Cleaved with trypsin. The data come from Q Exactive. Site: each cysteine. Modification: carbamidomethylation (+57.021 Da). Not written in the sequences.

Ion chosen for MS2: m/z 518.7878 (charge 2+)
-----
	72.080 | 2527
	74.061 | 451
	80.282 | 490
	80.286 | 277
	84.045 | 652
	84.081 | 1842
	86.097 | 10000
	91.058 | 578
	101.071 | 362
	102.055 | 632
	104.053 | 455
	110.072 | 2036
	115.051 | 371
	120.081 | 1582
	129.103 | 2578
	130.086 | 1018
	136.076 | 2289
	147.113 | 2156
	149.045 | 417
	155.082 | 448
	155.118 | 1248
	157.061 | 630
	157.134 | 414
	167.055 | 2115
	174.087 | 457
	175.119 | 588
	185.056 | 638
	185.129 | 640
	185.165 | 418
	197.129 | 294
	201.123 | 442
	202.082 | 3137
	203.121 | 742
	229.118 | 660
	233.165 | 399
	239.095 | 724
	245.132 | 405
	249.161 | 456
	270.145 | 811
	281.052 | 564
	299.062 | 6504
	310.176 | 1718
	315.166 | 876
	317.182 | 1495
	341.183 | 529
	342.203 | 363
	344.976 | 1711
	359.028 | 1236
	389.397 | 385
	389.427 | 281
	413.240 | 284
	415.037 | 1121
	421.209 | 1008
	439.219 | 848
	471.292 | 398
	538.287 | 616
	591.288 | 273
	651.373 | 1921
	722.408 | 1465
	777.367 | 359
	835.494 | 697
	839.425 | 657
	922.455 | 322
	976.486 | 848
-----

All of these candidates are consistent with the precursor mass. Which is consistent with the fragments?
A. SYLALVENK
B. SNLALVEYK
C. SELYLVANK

It is B, SNLALVEYK. Count the b and y ions that match: 2 for A, 9 for B and 1 for C.

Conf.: 0.99
Explained peaks: {"86.10": "imm. L/I", "202.08": "b2", "129.10": "y1-H2O", "72.08": "imm. V", "136.08": "imm. Y", "147.11": "y1", "651.37": "y5", "84.08": "imm. K-NH3", "310.18": "y2", "317.18": "y5-H2O 2+", "722.41": "y6", "130.09": "y1-NH3", "421.21": "y3-H2O", "315.17": "b3", "439.22": "y3", "835.49": "y7", "229.12": "int. VE", "84.05": "imm. E-H2O", "185.13": "int. LA", "185.06": "b2-NH3", "102.06": "imm. E", "538.29": "y4", "174.09": "a2", "201.12": "int. VE-CO", "157.13": "int. LA-CO", "342.20": "int. LVE", "413.24": "int. ALVE"}